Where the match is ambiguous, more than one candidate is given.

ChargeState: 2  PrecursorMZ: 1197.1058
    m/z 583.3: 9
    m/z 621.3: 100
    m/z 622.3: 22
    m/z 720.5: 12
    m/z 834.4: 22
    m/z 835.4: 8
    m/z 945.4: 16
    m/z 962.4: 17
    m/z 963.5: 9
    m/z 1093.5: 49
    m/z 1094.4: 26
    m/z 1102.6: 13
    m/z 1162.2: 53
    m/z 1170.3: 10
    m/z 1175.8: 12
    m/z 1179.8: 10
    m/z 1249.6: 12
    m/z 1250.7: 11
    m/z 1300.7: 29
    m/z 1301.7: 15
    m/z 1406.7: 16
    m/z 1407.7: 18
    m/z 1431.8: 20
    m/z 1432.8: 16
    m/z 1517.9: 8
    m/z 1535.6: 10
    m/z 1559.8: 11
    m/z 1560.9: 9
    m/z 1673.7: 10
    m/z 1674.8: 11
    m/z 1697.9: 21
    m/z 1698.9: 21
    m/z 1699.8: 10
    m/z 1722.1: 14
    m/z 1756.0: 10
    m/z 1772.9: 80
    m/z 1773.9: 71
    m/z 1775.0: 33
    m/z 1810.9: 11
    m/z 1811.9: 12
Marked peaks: 621.3 y5, 720.5 y6 +V, 834.4 y7 +N, 962.4 y8 +Q, 1093.5 y9 +M, 1406.7 y12 +DVV, 1697.9 y14 +YQ, 1810.9 y15 +I, 583.3 b5, 1102.6 b9, 1300.7 b11 +VV, 1431.8 b12 +M, 1559.8 b13 +Q, 1772.9 b15 +NV, 945.4 y8-NH3, 1756.0 b15-NH3, 622.3 y5 M+1, 835.4 y7 M+1, 963.5 y8 M+1, 1094.4 y9 M+1, 1301.7 b11 M+1, 1407.7 y12 M+1, 1432.8 b12 M+1, 1560.9 b13 M+1, 1698.9 y14 M+1, 1773.9 b15 M+1, 1811.9 y15 M+1
Proposed sequence: LLDQIIYQDVVMQNVPDDFK
How sure: 90%
Modified residues: none; Formula: C108H169N25O34S; Monoisotopic mass: 2392.1984 Da; Error: -0.6 ppm; Explained intensity: 77%; Bond coverage: 9 of 19; Order not shown by the fragments: L1-I5, Y7-Q8, P16-K20

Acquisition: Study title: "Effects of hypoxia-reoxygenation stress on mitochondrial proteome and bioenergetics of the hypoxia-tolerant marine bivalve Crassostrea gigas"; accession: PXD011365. This sample is of Magallana gigas origin. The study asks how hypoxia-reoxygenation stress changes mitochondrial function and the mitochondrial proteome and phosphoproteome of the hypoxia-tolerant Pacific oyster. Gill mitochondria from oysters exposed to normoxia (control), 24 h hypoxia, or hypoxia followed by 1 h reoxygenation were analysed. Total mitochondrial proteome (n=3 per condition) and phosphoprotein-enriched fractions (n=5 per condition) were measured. Digested with trypsin. Low-resolution MS/MS; allow 0.5 m/z on fragment masses.